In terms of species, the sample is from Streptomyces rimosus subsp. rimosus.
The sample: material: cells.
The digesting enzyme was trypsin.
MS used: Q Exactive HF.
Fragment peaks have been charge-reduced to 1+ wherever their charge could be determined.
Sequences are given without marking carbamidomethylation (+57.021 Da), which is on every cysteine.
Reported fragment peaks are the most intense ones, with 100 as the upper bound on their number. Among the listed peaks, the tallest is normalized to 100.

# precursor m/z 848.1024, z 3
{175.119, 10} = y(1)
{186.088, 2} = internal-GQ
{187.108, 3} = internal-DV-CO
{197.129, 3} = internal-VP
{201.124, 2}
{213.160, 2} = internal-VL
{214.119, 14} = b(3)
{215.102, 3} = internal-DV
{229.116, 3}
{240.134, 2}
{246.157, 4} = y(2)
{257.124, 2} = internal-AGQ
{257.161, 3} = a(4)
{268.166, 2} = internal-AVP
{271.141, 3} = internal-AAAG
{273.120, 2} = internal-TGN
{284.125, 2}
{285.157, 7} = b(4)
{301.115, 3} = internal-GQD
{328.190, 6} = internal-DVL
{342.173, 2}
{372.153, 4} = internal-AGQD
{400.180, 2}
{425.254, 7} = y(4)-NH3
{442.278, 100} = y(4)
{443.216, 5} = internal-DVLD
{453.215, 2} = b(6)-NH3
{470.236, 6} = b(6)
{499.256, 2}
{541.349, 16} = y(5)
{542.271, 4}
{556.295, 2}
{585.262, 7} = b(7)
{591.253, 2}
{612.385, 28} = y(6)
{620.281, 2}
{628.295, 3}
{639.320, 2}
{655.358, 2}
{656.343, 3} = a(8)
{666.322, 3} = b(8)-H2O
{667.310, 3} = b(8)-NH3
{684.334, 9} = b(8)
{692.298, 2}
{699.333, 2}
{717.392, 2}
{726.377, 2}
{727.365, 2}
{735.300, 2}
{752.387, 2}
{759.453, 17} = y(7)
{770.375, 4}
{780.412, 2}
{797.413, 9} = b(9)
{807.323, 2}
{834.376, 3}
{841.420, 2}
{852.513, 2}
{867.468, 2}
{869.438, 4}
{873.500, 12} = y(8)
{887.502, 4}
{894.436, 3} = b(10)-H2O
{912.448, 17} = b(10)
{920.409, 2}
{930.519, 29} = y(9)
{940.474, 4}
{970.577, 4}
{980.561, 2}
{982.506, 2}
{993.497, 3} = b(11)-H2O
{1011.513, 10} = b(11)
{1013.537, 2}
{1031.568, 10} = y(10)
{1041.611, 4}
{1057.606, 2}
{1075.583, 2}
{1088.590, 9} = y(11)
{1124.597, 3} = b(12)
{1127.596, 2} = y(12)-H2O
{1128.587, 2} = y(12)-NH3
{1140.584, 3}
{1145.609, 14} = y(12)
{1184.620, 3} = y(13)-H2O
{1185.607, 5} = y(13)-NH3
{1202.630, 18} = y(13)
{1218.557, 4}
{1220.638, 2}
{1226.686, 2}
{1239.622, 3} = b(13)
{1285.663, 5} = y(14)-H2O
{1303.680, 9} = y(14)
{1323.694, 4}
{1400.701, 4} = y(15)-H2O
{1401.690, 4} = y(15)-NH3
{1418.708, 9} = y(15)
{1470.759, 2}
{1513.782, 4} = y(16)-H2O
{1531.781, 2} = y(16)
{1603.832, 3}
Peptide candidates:
1. AAAAGQDVLDVLDTGGGTGNFAVPVAR 0.99
Elemental formula: C109H176N32O38
Matched intensity: 81%
Bonds covered: 22 of 26
Protein: S-adenosyl-L-methionine-dependent methyltransferase (SRIMR7_30545, A0ABY3Z8Y0)
Organism: Streptomyces rimosus
Order not shown by the fragments: G5-Q6, P24-V25